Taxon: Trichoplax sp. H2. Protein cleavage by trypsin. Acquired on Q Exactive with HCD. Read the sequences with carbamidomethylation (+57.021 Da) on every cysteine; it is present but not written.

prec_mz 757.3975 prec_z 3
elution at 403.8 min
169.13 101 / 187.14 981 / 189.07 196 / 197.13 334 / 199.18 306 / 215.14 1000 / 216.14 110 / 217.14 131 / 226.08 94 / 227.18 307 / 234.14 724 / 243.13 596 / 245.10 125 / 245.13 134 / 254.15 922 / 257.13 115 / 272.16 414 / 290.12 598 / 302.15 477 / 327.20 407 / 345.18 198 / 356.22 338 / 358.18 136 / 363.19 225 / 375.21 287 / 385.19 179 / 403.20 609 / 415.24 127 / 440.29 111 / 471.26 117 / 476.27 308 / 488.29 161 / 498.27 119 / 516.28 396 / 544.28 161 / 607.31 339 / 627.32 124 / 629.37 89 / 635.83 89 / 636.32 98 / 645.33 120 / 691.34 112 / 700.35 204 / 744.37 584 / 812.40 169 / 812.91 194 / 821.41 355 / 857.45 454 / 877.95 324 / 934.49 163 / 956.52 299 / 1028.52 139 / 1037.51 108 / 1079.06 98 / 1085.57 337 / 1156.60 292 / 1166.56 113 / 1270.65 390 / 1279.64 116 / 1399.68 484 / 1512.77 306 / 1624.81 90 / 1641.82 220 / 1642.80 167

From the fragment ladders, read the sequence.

Since the precursor at m/z 757.3975 has charge 3+, its neutral mass is 2269.171 Da.

y series | from C-terminus | start H2O + H+ (19.018):
y2 234.14: +215.12 = a gap, perhaps K + S
y3 363.19: +129.05 = E
y4 476.27: +113.08 = L/I
y5 607.31: +131.04 = M
y6 744.37: +137.06 = H
y7 857.45: +113.08 = L/I
y8 956.52: +99.07 = V
y9 1085.57: +129.05 = E
y10 1156.60: +71.03 = A
y11 1270.65: +114.05 = N
y12 1399.68: +129.03 = E
y13 1512.77: +113.09 = L/I
y14 1641.82: +129.05 = E
Beyond the last y ion, up to the whole peptide (MH+): 628.36 = a gap, left open

b ladder, read from the N-terminal end, beginning with a proton (1.007):
b2 215.14: +214.13 = a gap, perhaps L/I + T
b3 272.16: +57.02 = G
b4 403.20: +131.04 = M
b5 516.28: +113.08 = L/I
b6 629.37: +113.09 = L/I

Reading, N- to C-terminus: [214.13 Da]GMLLELENAEVLHMLE[215.12 Da] (unresolved stretches are given as masses). Each L may be isoleucine.

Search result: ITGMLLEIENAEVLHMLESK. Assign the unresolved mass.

Gap 214.13 -> IT (214.132)
Gap 215.12 -> SK (215.127)
Its calculated mass is 2269.170 Da, and the precursor gives 2269.171.

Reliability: confident
Annotated peaks:
* 187.14 = a2
* 189.07 = GM internal
* 197.13 = b2-H2O
* 199.18 = LL-CO internal
* 215.14 = b2
* 216.14 = y2-H2O
* 217.14 = ML-CO internal
* 227.18 = LL internal
* 234.14 = y2
* 243.13 = LE internal
* 245.13 = ML internal
* 254.15 = b3-H2O
* 272.16 = b3
* 290.12 = TGM internal
* 302.15 = GML internal
* 345.18 = y3-H2O
* 356.22 = LLE internal
* 363.19 = y3
* 375.21 = a4
* 385.19 = b4-H2O
* 403.20 = b4
* 415.24 = GMLL internal
* 476.27 = y4
* 488.29 = a5
* 498.27 = b5-H2O
* 516.28 = b5
* 607.31 = y5
* 627.32 = y11-NH3^2
* 629.37 = b6
* 635.83 = y11^2
* 636.32 = y11^2+i
* 691.34 = y12-H2O^2
* 700.35 = y12^2
* 744.37 = y6
* 812.40 = y14-H2O^2
* 812.91 = y14-H2O^2+i
* 821.41 = y14^2
* 857.45 = y7
* 877.95 = y15^2
* 934.49 = y16^2
* 956.52 = y8
* 1028.52 = y18^2
* 1079.06 = y19^2
* 1085.57 = y9
* 1156.60 = y10
* 1270.65 = y11
* 1399.68 = y12
* 1512.77 = y13
* 1641.82 = y14